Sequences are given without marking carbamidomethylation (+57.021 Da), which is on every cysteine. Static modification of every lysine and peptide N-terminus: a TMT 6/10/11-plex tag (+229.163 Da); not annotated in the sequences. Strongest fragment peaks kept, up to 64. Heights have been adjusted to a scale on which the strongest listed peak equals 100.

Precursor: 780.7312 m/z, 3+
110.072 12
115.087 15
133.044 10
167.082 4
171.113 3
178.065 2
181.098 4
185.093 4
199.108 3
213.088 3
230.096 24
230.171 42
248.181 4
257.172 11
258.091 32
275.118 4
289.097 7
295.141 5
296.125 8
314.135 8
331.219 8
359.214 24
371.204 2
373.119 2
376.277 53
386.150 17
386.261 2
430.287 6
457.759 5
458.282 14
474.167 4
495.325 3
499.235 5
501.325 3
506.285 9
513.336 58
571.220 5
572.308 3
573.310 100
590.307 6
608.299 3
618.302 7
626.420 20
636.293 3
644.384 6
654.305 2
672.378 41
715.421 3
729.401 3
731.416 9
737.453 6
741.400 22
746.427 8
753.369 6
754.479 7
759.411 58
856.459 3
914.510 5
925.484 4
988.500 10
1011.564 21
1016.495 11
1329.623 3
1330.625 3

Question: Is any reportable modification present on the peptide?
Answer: Yes. Modification entry: deamidation on N3.

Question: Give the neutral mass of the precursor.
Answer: 2339.172 Da, calculated as (m/z − 1.00728) × 3.

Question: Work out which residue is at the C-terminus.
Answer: K, lysine.

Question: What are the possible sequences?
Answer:
- EVN(+0.98)VSPCPTDPCQLHK	99%

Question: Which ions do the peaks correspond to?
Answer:
m/z 110.072: Imm-H
m/z 133.044: Imm-C(cam)
m/z 167.082: SP-H2O internal
m/z 171.113: PT-CO internal
m/z 181.098: PT-H2O internal
m/z 185.093: SP internal
m/z 199.108: PT internal
m/z 213.088: DP internal
m/z 230.096: PC-CO internal
m/z 230.171: whole tag
m/z 257.172: y2(2+)
m/z 258.091: PC internal
m/z 289.097: CQ internal
m/z 296.125: PTD-H2O internal
m/z 314.135: PTD internal
m/z 331.219: a1
m/z 359.214: b1
m/z 373.119: DPC internal
m/z 376.277: y1
m/z 386.150: PCQ internal
m/z 430.287: a2
m/z 457.759: y5(2+)
m/z 458.282: b2
m/z 474.167: CPTD internal
m/z 495.325: y2-H2O
m/z 499.235: PCQL internal
m/z 506.285: y6(2+)
m/z 513.336: y2
m/z 571.220: PCPTD internal
m/z 573.310: b3
m/z 626.420: y3
m/z 636.293: PCQLH internal
m/z 644.384: a4
m/z 672.378: b4
m/z 731.416: a5
m/z 737.453: y4-NH3
m/z 741.400: b5-H2O
m/z 754.479: y4
m/z 759.411: b5
m/z 856.459: b6
m/z 914.510: y5
m/z 988.500: a7
m/z 1011.564: y6
m/z 1016.495: b7
m/z 1329.623: b10
m/z 1330.625: b10 iso1